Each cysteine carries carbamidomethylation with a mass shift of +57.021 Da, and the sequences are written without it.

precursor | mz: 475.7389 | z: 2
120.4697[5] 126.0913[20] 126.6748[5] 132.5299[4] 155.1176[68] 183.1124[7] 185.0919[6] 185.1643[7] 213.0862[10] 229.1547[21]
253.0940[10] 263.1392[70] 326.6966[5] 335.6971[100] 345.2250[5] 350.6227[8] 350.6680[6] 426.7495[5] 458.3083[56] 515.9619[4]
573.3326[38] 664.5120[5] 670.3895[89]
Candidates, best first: {"S(ph)LPDLGLR": 0.99}
Elemental formula: C38H68N11O15P
Matched intensity: 60%
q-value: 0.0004
Observed mass: 949.463 Da
Ions assigned: {"y3": 345.2250, "y4": 458.3083, "y5": 573.3326, "y6": 670.3895, "y6^2": 335.6971, "y6-H2O^2": 326.6966, "b2-H3PO4": 183.1124, "a2": 253.0940, "parent-H3PO4^2": 426.7495, "internal PD-CO": 185.0919, "internal PD": 213.0862}

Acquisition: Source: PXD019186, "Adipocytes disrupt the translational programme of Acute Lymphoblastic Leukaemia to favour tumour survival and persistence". Species: Homo sapiens. The sample: strain: Nalm-6; material: leukaemia cells isolated from co-culture; health: acute lymphoblastic leukaemia; medium: RPMI 1640 with 10% FBS; extract: phosphopeptides (TiO2 enrichment). Protease: trypsin. The fragmentation method was HCD, and the measurements were made on Q Exactive.